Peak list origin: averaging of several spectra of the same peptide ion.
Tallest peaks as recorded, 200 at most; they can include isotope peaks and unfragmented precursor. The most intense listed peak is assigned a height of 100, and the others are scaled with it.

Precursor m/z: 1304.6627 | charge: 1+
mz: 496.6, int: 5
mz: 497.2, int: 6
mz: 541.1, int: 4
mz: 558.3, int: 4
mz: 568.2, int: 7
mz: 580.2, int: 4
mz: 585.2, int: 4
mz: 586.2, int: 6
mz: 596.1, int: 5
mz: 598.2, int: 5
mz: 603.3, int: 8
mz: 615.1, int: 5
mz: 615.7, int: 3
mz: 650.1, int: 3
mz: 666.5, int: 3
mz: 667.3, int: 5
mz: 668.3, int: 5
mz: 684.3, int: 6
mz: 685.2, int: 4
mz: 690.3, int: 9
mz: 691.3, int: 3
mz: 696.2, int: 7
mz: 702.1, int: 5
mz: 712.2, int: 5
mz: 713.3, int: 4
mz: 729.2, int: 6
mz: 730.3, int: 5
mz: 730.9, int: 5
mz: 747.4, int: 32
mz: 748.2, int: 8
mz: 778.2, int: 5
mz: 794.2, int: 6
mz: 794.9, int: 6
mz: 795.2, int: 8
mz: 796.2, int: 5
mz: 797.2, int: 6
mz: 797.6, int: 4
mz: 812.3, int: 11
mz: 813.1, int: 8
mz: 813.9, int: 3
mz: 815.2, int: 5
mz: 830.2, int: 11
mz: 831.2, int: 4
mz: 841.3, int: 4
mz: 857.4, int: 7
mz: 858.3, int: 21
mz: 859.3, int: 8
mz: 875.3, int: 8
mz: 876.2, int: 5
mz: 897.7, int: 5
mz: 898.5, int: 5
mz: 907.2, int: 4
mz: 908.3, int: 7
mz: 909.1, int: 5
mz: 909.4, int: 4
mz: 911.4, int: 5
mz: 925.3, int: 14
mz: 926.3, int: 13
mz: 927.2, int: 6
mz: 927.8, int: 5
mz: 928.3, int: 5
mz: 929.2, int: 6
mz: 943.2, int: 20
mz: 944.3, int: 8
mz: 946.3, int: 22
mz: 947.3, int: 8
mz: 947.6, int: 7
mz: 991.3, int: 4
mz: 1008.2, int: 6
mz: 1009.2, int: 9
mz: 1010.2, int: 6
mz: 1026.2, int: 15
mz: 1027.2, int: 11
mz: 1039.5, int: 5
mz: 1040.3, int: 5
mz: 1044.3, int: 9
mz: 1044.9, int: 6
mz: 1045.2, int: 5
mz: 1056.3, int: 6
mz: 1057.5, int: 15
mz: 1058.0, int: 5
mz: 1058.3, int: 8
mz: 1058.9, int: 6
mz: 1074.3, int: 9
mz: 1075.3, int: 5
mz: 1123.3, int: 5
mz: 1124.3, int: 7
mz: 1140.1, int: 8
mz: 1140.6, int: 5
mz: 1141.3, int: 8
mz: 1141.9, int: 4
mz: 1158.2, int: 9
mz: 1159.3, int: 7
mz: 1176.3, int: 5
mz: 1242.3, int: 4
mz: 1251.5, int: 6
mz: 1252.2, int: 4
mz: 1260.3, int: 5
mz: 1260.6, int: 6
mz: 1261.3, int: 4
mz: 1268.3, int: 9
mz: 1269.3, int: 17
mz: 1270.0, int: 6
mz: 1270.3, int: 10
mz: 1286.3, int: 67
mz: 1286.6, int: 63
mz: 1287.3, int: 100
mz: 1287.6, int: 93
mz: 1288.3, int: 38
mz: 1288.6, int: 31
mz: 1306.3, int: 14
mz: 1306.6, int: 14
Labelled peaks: 690.3: y(6); 747.4: y(7); 946.3: y(9); 1074.3: y(10); 830.2: b(8); 943.2: b(9); 1044.3: b(10); 1158.2: b(11); 858.3: y(8)-NH3; 812.3: b(8)-H2O; 925.3: b(9)-H2O; 1026.2: b(10)-H2O; 1286.3: precursor-H2O; 1287.6: precursor-NH3; 691.3: y(6) M+1; 831.2: b(8) M+1; 859.3: y(8)-NH3 M+1; 944.3: b(9) M+1; 947.3: y(9) M+1; 1027.2: b(10)-H2O M+1; 1075.3: y(10) M+1; 1159.3: b(11) M+1
Leading candidate: VMQAQGSQLTNK
Reliability: 99%
Chemical formula: C53H93N17O19S
Matched intensity: 34%
Backbone bonds with an ion: 8 of 11
Species: Escherichia coli
Stretches of unproven order: V1-M2, A4-Q5, S7-Q8

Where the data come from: The material is from Escherichia coli. How were the ions fragmented? By CID. Fragments were measured at unit resolution, so match them within 0.5 m/z.